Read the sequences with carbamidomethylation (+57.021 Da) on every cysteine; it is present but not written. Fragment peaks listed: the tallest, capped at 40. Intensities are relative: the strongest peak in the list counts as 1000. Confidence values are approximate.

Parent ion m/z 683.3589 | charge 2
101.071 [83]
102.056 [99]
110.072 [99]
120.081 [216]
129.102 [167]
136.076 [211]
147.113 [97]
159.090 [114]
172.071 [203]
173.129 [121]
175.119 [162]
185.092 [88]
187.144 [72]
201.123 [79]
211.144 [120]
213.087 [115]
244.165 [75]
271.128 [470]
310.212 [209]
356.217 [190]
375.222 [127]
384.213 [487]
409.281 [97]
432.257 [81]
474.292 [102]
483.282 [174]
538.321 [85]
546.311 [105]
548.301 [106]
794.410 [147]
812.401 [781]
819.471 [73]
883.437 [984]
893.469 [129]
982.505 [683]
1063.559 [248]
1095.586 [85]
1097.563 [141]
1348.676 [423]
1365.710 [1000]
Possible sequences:
* (fo)-IEIVAHNELSGR (prob. 0.85)
* anything else (prob. 0.15)
PTMs: formylation on the N-terminus
Monoisotopic mass: 1364.7048 Da
Precursor mass error: -1.2 ppm
Share of listed intensity explained: 62%
Cleavages seen: 6 of 11
Order not shown by the fragments: I1-E2, H6-E8, L9-G11
Peak identities: 102.056 [immonium E] | 110.072 [immonium H] | 173.129 [internal-LS-CO] | 175.119 [y1+] | 201.123 [internal-LS] | 271.128 [b2+] | 356.217 [a3+] | 384.213 [b3+] | 432.257 [y4+] | 483.282 [b4+] | 548.301 [y10++] | 812.401 [y7+] | 883.437 [y8+] | 982.505 [y9+] | 1095.586 [y10+] | 1365.710 [precursor+]

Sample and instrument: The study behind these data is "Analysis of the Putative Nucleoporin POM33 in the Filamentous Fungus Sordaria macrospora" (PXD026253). Origin (species): Sordaria macrospora. The study asks which proteins interact with the putative nucleoporin POM33 in Sordaria macrospora, and whether it anchors the STRIPAK complex. TagRFP-T pulldowns from a POM33-TagRFP-T complemented deletion strain were compared with a free TagRFP-T control strain, with three biological replicates in two independent experiments, followed by label-free quantification. The proteins underwent trypsin digestion. Measurements were performed with Q Exactive HF as the instrument. Processing: isotope clusters collapsed and converted to charge 1; other peaks left as measured.